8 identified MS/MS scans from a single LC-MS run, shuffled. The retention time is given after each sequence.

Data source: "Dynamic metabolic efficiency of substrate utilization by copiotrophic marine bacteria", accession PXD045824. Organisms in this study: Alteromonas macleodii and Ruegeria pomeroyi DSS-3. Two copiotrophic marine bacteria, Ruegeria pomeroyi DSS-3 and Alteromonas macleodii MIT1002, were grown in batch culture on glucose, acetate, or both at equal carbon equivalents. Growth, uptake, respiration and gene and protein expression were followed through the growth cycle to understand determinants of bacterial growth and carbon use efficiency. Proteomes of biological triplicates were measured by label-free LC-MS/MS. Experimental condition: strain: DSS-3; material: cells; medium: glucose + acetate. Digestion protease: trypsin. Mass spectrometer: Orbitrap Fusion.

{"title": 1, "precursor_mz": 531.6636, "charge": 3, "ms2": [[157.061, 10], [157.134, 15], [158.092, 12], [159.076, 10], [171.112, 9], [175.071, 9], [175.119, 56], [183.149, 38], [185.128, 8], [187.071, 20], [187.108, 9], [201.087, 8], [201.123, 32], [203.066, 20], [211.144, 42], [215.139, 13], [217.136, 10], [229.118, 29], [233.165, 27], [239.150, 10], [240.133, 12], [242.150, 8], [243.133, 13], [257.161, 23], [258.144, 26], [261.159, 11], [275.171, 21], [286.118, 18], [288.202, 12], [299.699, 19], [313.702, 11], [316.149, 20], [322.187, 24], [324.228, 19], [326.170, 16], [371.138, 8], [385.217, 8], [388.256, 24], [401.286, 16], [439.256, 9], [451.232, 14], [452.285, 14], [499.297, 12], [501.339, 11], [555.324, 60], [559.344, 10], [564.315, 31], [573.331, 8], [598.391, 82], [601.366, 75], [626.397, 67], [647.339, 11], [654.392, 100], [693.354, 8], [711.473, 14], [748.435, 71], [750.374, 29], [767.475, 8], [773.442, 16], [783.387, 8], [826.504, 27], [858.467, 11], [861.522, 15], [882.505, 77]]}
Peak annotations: y2 = 275.171; y3 = 388.256; y4 = 501.339; y5 = 598.391; y5++ = 299.699; y6 = 711.473; y7 = 826.504; b3 = 385.217; b5 = 555.324; b6 = 654.392; b7 = 767.475; b8 = 882.505; y2-H2O = 257.161; y2-NH3 = 258.144; a6 = 626.397; int(LPL) = 324.228; int(DLP) = 326.170; int(IDLP) = 439.256; int(PLIQ) = 452.285
Match: IRDLGVIDLPLIQK (confidence 99%)
Elution time: 109.3 minutes

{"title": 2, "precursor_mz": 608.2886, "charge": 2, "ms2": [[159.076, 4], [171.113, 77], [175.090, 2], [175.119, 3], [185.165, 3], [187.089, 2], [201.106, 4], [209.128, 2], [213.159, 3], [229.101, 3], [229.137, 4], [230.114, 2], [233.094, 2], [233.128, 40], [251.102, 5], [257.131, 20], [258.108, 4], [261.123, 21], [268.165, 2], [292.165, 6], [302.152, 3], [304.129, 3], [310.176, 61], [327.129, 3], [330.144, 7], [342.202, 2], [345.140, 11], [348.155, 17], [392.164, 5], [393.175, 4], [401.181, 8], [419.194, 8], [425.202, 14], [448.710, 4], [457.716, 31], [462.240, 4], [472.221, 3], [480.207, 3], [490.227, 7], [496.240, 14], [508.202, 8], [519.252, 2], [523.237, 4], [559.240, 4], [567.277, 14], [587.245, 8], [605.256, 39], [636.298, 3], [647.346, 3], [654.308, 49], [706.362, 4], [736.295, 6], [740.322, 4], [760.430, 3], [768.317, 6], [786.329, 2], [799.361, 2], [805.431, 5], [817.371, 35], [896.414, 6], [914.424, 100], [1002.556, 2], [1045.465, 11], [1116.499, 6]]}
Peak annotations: y2 = 310.176; y3 = 425.202; y4 = 496.240; y5 = 567.277; y6 = 654.308; y7 = 817.371; y8 = 914.424; y8++ = 457.716; y9 = 1045.465; y9++ = 523.237; y10 = 1116.499; b2 = 171.113; b3 = 302.152; y2-H2O = 292.165; y6-H2O = 636.298; y7-H2O = 799.361; y8-H2O = 896.414; y8-H2O++ = 448.710; int(SA) = 159.076; int(MP-CO) = 201.106; int(MP) = 229.101; int(SAA) = 230.114; int(PY-CO) = 233.128; int(YS) = 251.102; int(AAD) = 258.108; int(PY) = 261.123; int(PYS-H2O) = 330.144; int(SAAD) = 345.140; int(PYS) = 348.155; int(MPY) = 392.164; int(YSAA) = 393.175; int(PYSA) = 419.194; int(PYSAA) = 490.227; int(PYSAAD) = 605.256
Match: VAMPYSAADYK (confidence 99%)
Elution time: 66.5 minutes

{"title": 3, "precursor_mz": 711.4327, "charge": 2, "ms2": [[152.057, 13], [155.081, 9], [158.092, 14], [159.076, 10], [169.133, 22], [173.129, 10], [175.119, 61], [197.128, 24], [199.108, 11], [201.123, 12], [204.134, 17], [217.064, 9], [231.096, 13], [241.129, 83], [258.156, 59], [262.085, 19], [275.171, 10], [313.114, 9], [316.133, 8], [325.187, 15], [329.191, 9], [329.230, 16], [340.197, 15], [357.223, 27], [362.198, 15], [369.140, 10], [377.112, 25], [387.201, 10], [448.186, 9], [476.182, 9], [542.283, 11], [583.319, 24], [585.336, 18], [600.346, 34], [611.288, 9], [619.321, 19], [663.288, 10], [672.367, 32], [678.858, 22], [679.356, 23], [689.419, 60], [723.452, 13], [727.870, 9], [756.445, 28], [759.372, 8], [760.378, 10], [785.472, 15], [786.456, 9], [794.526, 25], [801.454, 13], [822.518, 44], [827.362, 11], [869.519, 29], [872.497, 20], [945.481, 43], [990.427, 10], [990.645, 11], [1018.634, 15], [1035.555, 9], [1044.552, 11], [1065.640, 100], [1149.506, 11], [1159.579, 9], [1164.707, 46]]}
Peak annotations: y1 = 175.119; y5 = 600.346; y8 = 869.519; y10 = 1065.640; y11 = 1164.707; b2 = 258.156; b3 = 357.223; b7 = 723.452; b8 = 822.518; b10 = 1018.634; y1-NH3 = 158.092; y3-NH3 = 387.201; y5-NH3 = 583.319; b2-NH3 = 241.129; b3-NH3 = 340.197; a3 = 329.230; a8 = 794.526; a10 = 990.645; int(VP-CO) = 169.133; int(VP) = 197.128; int(PVQ) = 325.187
Match: TRVPVIGVPVQTR (confidence 99%)
Further peaks fit a co-eluting peptide: M[Oxidation]NDVC[Carbamidomethyl]ISPEALR (2+, m/z 710.83): b2 = 262.085; b3 = 377.112; b4 = 476.182; y5 = 585.336; y6 = 672.367; y8 = 945.481; y9 = 1044.552; y10 = 1159.579
Elution time: 72.4 minutes

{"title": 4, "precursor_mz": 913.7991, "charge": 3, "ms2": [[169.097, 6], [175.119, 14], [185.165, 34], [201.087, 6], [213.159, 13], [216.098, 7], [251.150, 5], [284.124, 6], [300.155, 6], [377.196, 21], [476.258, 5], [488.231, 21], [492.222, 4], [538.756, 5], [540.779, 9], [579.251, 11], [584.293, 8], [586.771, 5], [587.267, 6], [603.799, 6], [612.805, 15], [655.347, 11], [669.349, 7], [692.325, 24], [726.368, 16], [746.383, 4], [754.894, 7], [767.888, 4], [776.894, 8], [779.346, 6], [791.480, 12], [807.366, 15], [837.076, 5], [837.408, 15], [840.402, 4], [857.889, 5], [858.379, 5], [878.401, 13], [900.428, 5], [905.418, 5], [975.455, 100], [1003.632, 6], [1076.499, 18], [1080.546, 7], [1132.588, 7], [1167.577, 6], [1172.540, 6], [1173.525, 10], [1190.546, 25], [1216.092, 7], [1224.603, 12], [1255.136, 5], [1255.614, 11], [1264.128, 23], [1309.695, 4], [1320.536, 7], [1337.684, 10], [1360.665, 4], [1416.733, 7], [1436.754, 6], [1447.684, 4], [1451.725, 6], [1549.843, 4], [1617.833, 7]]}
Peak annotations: y1 = 175.119; y3 = 377.196; y4 = 492.222; y5 = 579.251; y7 = 807.366; y8 = 878.401; y9 = 975.455; y9++ = 488.231; y10 = 1076.499; y10++ = 538.756; y11 = 1190.546; y14 = 1447.684; b2 = 213.159; b7 = 791.480; b9 = 1003.632; b13 = 1436.754; b14 = 1549.843; y11-H2O = 1172.540; y11-NH3 = 1173.525; y11-H2O++ = 586.771; y11-NH3++ = 587.267; y23-NH3++ = 1255.614; a2 = 185.165; int(PA) = 169.097; int(NT) = 216.098; int(PAD) = 284.124; int(ADL) = 300.155
Match: LVPPDRIIVC[Carbamidomethyl]ESGLNTPADLSDMAR (confidence 99%)
Elution time: 106.0 minutes

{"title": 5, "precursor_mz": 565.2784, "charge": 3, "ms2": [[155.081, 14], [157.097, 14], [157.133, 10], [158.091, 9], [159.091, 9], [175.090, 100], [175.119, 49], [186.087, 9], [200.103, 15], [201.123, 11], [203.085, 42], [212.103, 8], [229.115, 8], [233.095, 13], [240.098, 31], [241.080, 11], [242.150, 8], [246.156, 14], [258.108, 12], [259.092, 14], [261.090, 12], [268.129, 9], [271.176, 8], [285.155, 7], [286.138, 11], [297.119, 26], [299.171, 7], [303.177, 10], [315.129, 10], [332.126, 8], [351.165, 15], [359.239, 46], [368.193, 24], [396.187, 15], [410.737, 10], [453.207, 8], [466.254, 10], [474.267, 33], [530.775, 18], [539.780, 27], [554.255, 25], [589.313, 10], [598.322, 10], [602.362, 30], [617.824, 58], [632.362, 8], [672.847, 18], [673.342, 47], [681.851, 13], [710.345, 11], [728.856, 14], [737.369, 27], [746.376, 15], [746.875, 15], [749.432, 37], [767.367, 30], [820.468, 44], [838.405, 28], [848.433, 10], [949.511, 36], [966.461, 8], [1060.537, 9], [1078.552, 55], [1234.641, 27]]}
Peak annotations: y1 = 175.119; y2 = 246.156; y3 = 359.239; y4 = 474.267; y5 = 602.362; y6 = 749.432; y7 = 820.468; y7++ = 410.737; y8 = 949.511; y9 = 1078.552; y9++ = 539.780; y10++ = 589.313; y11 = 1234.641; y11++ = 617.824; y12++ = 681.851; y13++ = 746.376; b2 = 203.085; b3 = 332.126; y1-NH3 = 158.091; y8-H2O++ = 466.254; y9-H2O = 1060.537; y9-H2O++ = 530.775; y12-H2O++ = 672.847; y12-NH3++ = 673.342; y13-H2O++ = 737.369; a2 = 175.090; int(GV) = 157.097; int(QG) = 186.087; int(ME-CO) = 233.095; int(EQ-H2O) = 240.098; int(EE-H2O) = 241.080; int(EQ) = 258.108; int(EE) = 259.092; int(ME) = 261.090; int(GVE-H2O) = 268.129; int(QGV) = 285.155; int(GVE) = 286.138; int(EQG-H2O) = 297.119; int(EQG) = 315.129; y13++ isotope = 746.875
Match: AMEQGVEEAFKDIAR (confidence 99%)
Elution time: 99.1 minutes

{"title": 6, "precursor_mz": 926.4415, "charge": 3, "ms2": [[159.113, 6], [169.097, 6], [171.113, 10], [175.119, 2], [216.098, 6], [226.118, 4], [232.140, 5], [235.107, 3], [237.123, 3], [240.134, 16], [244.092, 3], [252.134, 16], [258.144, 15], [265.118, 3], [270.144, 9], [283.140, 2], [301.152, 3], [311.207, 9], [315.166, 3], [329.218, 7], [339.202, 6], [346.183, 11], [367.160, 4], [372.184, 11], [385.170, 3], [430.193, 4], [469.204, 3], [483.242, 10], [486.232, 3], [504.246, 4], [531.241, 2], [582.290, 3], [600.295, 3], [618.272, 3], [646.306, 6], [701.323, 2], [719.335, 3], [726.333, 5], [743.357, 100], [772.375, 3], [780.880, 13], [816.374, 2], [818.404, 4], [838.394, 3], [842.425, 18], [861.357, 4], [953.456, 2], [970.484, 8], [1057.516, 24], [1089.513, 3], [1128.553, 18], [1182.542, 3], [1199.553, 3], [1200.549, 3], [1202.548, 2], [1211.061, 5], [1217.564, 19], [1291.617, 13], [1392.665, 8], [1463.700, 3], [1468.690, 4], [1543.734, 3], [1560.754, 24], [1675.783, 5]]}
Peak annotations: y1 = 175.119; y2 = 232.140; y3 = 346.183; y4 = 483.242; y5 = 646.306; y6 = 743.357; y6++ = 372.184; y7 = 842.425; y8 = 970.484; y9 = 1057.516; y10 = 1128.553; y11 = 1291.617; y12 = 1392.665; y13 = 1463.700; y14 = 1560.754; y14++ = 780.880; y15 = 1675.783; y15++ = 838.394; y20++ = 1089.513; y22++ = 1182.542; y23++ = 1211.061; b2 = 171.113; b3 = 258.144; b7 = 600.295; b13 = 1217.564; y6-NH3 = 726.333; y8-NH3 = 953.456; y14-NH3 = 1543.734; y23-NH3++ = 1202.548; b3-H2O = 240.134; b4-H2O = 339.202; b7-H2O = 582.290; b13-H2O = 1199.553; b16-H2O = 1468.690; int(PA) = 169.097; int(TN) = 216.098; int(YA) = 235.107; int(TY-CO) = 237.123; int(GGE) = 244.092; int(PAT-H2O) = 252.134; int(TY) = 265.118; int(PAT) = 270.144; int(GSVG) = 301.152; int(NSL) = 315.166; int(DPAT) = 385.170; int(NSLD) = 430.193; int(PATYA) = 504.246; b13-H2O isotope = 1200.549
Match: IGSVGGESTNSLDPATYASQVPYHNGR (confidence 99%)
Elution time: 87.7 minutes

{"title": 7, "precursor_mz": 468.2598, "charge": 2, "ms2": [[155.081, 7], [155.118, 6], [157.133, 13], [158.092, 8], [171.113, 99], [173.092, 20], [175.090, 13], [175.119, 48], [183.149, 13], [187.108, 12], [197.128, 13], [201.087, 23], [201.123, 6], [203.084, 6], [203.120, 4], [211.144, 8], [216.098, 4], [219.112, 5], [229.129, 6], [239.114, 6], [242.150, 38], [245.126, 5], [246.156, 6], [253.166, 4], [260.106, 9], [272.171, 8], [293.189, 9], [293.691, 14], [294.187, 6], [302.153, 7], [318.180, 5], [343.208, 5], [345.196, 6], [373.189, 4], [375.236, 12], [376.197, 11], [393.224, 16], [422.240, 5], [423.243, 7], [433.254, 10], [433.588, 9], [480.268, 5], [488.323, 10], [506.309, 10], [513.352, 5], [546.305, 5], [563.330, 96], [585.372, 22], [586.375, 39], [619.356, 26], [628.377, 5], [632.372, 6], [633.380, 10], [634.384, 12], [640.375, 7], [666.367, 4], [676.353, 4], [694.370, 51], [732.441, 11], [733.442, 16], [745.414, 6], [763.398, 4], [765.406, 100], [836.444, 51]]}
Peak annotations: y1 = 175.119; y2 = 246.156; y3 = 393.224; y4 = 506.309; y5 = 563.330; y6 = 694.370; y7 = 765.406; y8 = 836.444; b2 = 171.113; b3 = 242.150; b4 = 373.189; y1-NH3 = 158.092; y2-NH3 = 229.129; y3-NH3 = 376.197; y5-NH3 = 546.305; a4 = 345.196; int(AM-CO) = 175.090; int(AM) = 203.084; int(FA) = 219.112; int(AMG) = 260.106; int(MGL) = 302.153; int(GLF) = 318.180
Match: VAAMGLFAR (confidence 99%)
Elution time: 83.1 minutes

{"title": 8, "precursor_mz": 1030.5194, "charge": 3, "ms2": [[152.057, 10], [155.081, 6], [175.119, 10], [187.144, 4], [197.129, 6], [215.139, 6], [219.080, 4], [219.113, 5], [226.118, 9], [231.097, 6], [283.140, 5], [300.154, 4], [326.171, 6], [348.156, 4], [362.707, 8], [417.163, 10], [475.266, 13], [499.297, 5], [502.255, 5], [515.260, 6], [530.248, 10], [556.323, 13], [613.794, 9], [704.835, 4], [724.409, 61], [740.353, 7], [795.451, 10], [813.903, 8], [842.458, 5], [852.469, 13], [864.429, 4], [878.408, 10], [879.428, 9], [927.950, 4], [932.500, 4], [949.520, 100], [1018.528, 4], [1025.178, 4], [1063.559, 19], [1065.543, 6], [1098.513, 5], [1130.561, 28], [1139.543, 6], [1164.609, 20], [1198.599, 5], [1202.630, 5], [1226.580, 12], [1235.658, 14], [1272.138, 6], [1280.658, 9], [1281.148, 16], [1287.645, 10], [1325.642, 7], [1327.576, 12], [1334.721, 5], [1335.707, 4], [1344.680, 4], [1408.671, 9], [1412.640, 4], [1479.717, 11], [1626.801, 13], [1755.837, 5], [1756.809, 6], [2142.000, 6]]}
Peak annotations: y1 = 175.119; y4 = 499.297; y5 = 556.323; y7 = 724.409; y7++ = 362.707; y8 = 795.451; y9 = 852.469; y10 = 949.520; y10++ = 475.266; y11 = 1063.559; y12 = 1164.609; y13 = 1235.658; y14 = 1334.721; y26++ = 1280.658; b2 = 215.139; b5 = 530.248; b14 = 1408.671; b14++ = 704.835; b15 = 1479.717; b15++ = 740.353; b16 = 1626.801; b16++ = 813.903; b17 = 1755.837; b17++ = 878.408; b18++ = 927.950; y10-NH3 = 932.500; y26-NH3++ = 1272.138; b2-H2O = 197.129; b3-H2O = 326.171; b23-NH3++ = 1139.543; a2 = 187.144; a5 = 502.255; int(PG) = 155.081; int(AF) = 219.113; int(PGA) = 226.118; int(TE) = 231.097; int(EVA) = 300.154; int(AFE) = 348.156; int(TEGE) = 417.163
Match: ITEGEPGPEGRDAVAFEVATNPGAPAGPLNR (confidence 90%)
Elution time: 90.2 minutes